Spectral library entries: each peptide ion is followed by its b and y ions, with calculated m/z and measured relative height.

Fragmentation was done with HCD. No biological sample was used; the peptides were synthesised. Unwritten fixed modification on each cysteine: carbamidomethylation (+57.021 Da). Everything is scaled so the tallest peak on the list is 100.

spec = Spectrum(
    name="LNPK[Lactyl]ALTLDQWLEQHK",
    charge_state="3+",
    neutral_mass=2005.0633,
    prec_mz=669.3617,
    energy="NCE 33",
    peaks=[(147.113, 49, "y1"), (228.134, 100, "b2"), (284.172, 65, "y2"), (325.187, 8, "b3"), (327.682, 13, "y5++"), (412.230, 29, "y3"), (420.722, 9, "y6++"), (484.751, 9, "y7++"), (541.273, 73, "y4"), (542.265, 34, "y8++"), (596.340, 11, "b5"), (649.330, 11, "y10++"), (654.357, 97, "y5"), (705.872, 10, "y11++"), (741.391, 16, "y12++"), (840.436, 85, "y6"), (841.449, 49, "y13++"), (889.975, 78, "y14++"), (968.495, 37, "y7"), (1083.522, 59, "y8"), (1196.606, 35, "y9"), (1297.654, 61, "y10"), (1410.738, 37, "y11"), (1481.775, 52, "y12")]
)

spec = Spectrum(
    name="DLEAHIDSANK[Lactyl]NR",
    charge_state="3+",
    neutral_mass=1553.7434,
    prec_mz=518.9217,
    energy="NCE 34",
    peaks=[(175.119, 16, "y1"), (229.118, 24, "b2"), (245.143, 1, "y3++"), (289.162, 29, "y2"), (302.164, 3, "y4++"), (358.161, 3, "b3"), (489.278, 36, "y3"), (563.784, 37, "y9++"), (566.257, 25, "b5"), (599.302, 7, "y10++"), (603.321, 71, "y4"), (663.823, 19, "y11++"), (674.358, 20, "y5"), (679.341, 7, "b6"), (720.365, 1, "y12++"), (761.390, 42, "y6"), (794.368, 11, "b7"), (876.417, 100, "y7"), (881.400, 11, "b8"), (952.437, 3, "b9"), (989.501, 63, "y8"), (1066.480, 2, "b10"), (1126.560, 3, "y9")]
)

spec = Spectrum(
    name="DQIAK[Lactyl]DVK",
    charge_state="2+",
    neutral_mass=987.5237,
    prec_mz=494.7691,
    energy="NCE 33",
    peaks=[(147.113, 74, "y1"), (244.093, 99, "b2"), (246.181, 36, "y2"), (316.684, 3, "y5++"), (357.177, 9, "b3"), (361.208, 24, "y3"), (372.182, 2, "b6++"), (428.214, 3, "b4"), (561.324, 30, "y4"), (632.361, 100, "y5"), (745.445, 75, "y6")]
)

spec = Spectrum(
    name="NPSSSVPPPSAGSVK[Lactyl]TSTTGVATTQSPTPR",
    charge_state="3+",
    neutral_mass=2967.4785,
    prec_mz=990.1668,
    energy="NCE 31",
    peaks=[(175.119, 70, "y1"), (212.103, 42, "b2"), (272.172, 21, "y2"), (299.135, 12, "b3"), (470.272, 20, "y4"), (557.304, 33, "y5"), (572.267, 100, "b6"), (669.320, 8, "b7"), (685.363, 36, "y6"), (783.394, 11, "b16++"), (786.410, 30, "y7"), (852.942, 16, "y16++"), (887.458, 29, "y8"), (956.468, 8, "b20++"), (958.495, 59, "y9"), (1078.516, 25, "b12"), (1114.585, 79, "y11"), (1150.590, 11, "y23++"), (1165.548, 3, "b13"), (1264.617, 24, "b14"), (1316.680, 19, "y13"), (1335.683, 25, "y27++"), (1403.713, 4, "y14"), (1704.876, 4, "y16")]
)

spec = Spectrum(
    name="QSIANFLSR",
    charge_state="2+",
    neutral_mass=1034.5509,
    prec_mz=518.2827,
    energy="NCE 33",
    peaks=[(175.119, 4, "y1"), (216.098, 100, "b2"), (329.182, 79, "b3"), (354.195, 1, "y6++"), (400.219, 20, "b4"), (410.737, 1, "y7++"), (514.262, 4, "b5"), (522.303, 6, "y4"), (636.346, 60, "y5"), (707.383, 69, "y6"), (820.468, 8, "y7")]
)

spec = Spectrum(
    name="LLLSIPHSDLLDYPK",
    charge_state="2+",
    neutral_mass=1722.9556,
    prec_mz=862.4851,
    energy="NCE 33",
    peaks=[(147.113, 25, "y1"), (227.175, 66, "b2"), (244.166, 35, "y2"), (340.259, 17, "b3"), (407.229, 12, "y3"), (427.292, 20, "b4"), (432.229, 8, "y7++"), (522.256, 7, "y4"), (544.275, 8, "y9++"), (545.319, 19, "b10++"), (592.801, 23, "y10++"), (635.340, 5, "y5"), (748.424, 9, "y6"), (950.483, 14, "y8"), (1087.542, 7, "y9"), (1184.595, 100, "y10"), (1317.741, 4, "b12"), (1384.711, 7, "y12"), (1480.805, 4, "b13")]
)

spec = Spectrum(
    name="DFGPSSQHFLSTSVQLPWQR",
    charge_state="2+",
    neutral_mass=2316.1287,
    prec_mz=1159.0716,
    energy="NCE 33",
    peaks=[(175.119, 37, "y1"), (586.310, 100, "y4"), (699.394, 23, "y5"), (827.452, 27, "y6"), (856.358, 18, "b8"), (926.521, 14, "y7"), (1003.427, 17, "b9"), (1013.553, 18, "y8"), (1114.600, 22, "y9"), (1116.511, 18, "b10"), (1201.632, 56, "y10"), (1314.716, 34, "y11"), (1461.785, 27, "y12"), (1598.844, 20, "y13")]
)

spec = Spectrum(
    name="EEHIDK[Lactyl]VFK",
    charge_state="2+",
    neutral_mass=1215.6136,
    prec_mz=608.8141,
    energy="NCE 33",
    peaks=[(147.113, 47, "y1"), (259.092, 3, "b2"), (294.181, 76, "y2"), (393.250, 11, "y3"), (396.151, 43, "b3"), (412.693, 4, "b6++"), (479.771, 100, "y7++"), (509.235, 8, "b4"), (544.293, 16, "y8++"), (593.366, 19, "y4"), (624.262, 10, "b5"), (708.393, 62, "y5"), (821.477, 64, "y6"), (824.378, 32, "b6"), (923.447, 21, "b7"), (958.536, 25, "y7"), (1070.515, 4, "b8")]
)